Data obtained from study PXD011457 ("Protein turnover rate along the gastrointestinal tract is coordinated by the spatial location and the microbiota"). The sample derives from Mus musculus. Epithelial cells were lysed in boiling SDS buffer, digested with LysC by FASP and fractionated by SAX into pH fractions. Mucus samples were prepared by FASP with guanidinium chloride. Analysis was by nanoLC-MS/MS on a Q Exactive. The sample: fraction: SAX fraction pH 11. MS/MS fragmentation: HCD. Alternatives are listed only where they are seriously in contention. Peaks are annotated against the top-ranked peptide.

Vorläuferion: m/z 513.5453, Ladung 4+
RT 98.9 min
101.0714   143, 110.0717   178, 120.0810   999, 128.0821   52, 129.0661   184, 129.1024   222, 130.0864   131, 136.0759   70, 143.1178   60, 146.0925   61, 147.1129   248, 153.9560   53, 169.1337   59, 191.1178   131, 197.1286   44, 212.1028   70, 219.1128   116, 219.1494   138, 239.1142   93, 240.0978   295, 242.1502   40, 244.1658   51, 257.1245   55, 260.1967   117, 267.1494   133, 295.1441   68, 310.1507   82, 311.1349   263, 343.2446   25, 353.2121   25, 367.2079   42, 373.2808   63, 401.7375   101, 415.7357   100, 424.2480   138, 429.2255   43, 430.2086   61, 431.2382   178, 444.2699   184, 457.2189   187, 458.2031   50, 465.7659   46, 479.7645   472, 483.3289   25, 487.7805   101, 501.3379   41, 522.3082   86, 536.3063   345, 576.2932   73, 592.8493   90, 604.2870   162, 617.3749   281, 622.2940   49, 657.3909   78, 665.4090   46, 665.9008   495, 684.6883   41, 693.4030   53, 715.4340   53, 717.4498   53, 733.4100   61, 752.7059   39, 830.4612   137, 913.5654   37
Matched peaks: 147.1129 [y1 +K], 260.1967 [y2 +I], 373.2808 [y3 +L], 501.3379 [y4 +Q], 617.3749 [y11^2+], 665.9008 [y12^2+ +P], 444.2699 [y12^3+], 715.4340 [y13^2+ +V], 257.1245 [b2 +QQ], 622.2940 [b5 +AFF], 129.1024 [y1-18], 130.0864 [y1-17], 483.3289 [y4-18], 657.3909 [y12-17^2+], 239.1142 [b2-18], 240.0978 [b2-17], 310.1507 [b3-18], 311.1349 [b3-17], 457.2189 [b4-18], 458.2031 [b4-17], 604.2870 [b5-18], 101.0714 [a1], 169.1337 [int VP-28], 191.1178 [int AF-28], 197.1286 [int VP], 219.1128 [int AF], 242.1502 [int QL], 267.1494 [int FF-28], 295.1441 [int FF], 110.0717 [immonium H], 120.0810 [immonium F]
Possible sequences:
1) QQAFFVPPSRAIAHQLIK, probability 90%
Modified residues: none | Mass error: +2.2 ppm | Share of listed intensity explained: 62% | Bonds covered: 8 of 17 | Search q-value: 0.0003 | Protein match: NAD-capped RNA hydrolase NUDT12 (Nudt12, Q9DCN1) | Residues: 436-453 | Stretches of unproven order: A3-F5, P8-H14